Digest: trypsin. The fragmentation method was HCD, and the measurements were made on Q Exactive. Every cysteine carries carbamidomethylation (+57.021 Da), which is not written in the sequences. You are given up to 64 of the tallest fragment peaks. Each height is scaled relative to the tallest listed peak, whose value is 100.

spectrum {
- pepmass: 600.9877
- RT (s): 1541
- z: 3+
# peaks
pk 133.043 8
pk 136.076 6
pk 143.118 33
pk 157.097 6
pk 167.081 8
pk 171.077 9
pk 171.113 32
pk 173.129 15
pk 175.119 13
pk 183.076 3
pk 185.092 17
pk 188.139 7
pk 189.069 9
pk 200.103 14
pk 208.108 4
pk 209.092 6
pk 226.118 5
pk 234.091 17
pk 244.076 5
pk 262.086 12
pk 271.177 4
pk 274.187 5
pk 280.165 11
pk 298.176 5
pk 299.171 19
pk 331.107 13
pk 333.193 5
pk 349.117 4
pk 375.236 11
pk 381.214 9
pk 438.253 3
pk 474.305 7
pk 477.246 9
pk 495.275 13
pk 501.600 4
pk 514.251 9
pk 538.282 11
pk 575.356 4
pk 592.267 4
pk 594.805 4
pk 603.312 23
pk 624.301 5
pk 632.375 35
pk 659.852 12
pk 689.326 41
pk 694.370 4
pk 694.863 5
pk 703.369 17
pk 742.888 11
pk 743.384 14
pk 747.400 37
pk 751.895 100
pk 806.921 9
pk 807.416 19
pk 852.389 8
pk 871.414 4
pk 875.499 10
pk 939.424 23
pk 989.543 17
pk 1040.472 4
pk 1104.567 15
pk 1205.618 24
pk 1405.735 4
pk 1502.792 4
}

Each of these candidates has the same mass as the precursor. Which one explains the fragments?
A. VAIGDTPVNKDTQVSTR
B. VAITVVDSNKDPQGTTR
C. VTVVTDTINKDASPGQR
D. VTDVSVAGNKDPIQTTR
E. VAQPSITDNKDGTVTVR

Choice E, VAQPSITDNKDGTVTVR. Matched b and y ions: 2 for A, 2 for B, 1 for C, 1 for D and 21 for E.

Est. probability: 0.99
Peak labels:
175.119	y1
274.187	y2
375.236	y3
474.305	y4
575.356	y5
632.375	y6
747.400	y7
875.499	y8
438.253	y8^2
989.543	y9
495.275	y9^2
1104.567	y10
1205.618	y11
603.312	y11^2
659.852	y12^2
1405.735	y13
703.369	y13^2
1502.792	y14
751.895	y14^2
501.600	y14^3
171.113	b2
299.171	b3
594.805	y11-NH3^2
694.370	y13-H2O^2
694.863	y13-NH3^2
742.888	y14-H2O^2
743.384	y14-NH3^2
806.921	y15-H2O^2
807.416	y15-NH3^2
143.118	a2
271.177	a3
157.097	internal PS-CO
167.081	internal PS-H2O
185.092	internal PS
200.103	internal AQ
226.118	internal QP
280.165	internal PSI-H2O
298.176	internal PSI
514.251	internal PSITD
Likely also present: CTSYPDGSWK/2 at m/z 600.75, with b2 262.086, y2 333.193, b3 349.117, y4 477.246, y6 689.326, y7 852.389, y8 939.424, y9 1040.472